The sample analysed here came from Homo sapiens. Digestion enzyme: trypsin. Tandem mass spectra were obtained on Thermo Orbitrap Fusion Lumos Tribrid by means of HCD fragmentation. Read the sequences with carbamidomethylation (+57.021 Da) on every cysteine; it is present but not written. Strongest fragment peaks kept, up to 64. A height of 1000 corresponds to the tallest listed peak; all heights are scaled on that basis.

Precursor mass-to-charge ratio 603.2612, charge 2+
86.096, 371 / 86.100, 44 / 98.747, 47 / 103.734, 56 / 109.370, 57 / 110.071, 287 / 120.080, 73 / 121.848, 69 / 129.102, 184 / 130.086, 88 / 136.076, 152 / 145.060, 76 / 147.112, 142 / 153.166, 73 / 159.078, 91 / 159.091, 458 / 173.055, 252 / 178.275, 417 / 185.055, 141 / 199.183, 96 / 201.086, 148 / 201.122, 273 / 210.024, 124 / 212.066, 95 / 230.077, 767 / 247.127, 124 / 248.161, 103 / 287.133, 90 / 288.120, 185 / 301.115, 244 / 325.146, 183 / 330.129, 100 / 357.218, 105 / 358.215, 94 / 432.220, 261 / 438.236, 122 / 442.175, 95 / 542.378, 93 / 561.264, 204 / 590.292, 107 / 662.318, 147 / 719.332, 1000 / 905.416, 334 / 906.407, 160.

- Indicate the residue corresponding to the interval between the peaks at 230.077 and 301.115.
  The gap equals 71.038 and corresponds to alanine (A), which has a residue mass of 71.037.

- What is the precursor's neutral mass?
  Neutral mass = 2 × (m/z − 1.00728) = 1204.508 Da.

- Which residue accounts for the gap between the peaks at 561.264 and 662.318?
  With a residue mass of 101.048, threonine (T) matches the gap of 101.054.

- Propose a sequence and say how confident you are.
  DGGAWGTEQRE (prob. 99%)

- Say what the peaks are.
  432.220 = y3, 561.264 = y4, 662.318 = y5, 719.332 = y6, 905.416 = y7, 173.055 = b2, 230.077 = b3, 301.115 = b4, 287.133 = y2-NH3, 212.066 = b3-H2O, 145.060 = a2, 159.078 = internal-GT, 288.120 = internal-GTE, 159.091 = Imm-W

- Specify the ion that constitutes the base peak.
  The signal at m/z 719.332 is annotated y6: the last 6 residues (GTEQRE), charge 1+.

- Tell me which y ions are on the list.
  y3, y4, y5, y6 and y7.

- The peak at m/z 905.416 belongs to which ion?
  The ion y7 gives the peak at m/z 905.416; it corresponds to the last 7 residues (WGTEQRE), charge 1+.

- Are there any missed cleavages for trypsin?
  It contains 1, located after R10.